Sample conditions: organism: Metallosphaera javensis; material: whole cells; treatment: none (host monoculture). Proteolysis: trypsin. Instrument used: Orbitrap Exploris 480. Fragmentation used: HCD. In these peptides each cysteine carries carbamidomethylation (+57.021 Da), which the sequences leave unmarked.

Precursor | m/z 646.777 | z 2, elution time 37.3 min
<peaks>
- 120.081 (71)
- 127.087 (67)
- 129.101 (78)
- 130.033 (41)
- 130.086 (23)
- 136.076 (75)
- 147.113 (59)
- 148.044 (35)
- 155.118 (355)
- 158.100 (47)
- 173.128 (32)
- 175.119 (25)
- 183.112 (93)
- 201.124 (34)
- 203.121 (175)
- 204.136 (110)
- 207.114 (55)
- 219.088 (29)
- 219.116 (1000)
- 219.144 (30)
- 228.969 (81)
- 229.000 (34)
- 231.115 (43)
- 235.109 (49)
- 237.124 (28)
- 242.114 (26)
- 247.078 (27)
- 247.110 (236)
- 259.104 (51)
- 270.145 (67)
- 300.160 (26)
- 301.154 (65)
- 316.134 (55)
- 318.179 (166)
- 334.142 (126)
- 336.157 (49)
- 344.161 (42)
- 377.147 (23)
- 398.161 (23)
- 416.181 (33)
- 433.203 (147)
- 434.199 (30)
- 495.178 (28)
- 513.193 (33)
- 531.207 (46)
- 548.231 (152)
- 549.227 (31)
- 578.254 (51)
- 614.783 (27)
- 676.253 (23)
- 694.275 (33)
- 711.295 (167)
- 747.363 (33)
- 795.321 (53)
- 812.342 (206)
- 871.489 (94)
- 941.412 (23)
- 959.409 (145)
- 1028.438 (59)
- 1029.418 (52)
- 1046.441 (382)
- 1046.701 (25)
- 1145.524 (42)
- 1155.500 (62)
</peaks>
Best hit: M(ox)VSFTYDDNGK (firm, 99%)
Modifications: oxidation on M1; Monoisotopic mass: 1291.5391 Da; Matched intensity: 70%
What each peak is:
ion	m/z
a2	219.116
y9	1046.441
b2	247.110
y7	812.342
y6	711.295
y3	318.179
y5	548.231
y4	433.203
y8	959.409
b3	334.142
y2	204.136
b2-CH4SO	183.112
y1-H2O	129.101
Imm-Y	136.076
Imm-F	120.081
b3-CH4SO	270.145
y3-NH3	301.154
y9-H2O	1028.438
y1	147.113
int. SF-CO	207.114
b3-H2O	316.134
y7-NH3	795.321
y9-NH3	1029.418
int. SF	235.109
int. SFT	336.157
y5-NH3	531.207
y10	1145.524
y6-NH3	694.275
y4-NH3	416.181
y8-H2O	941.412
y7-NH3++	398.161
y1-NH3	130.086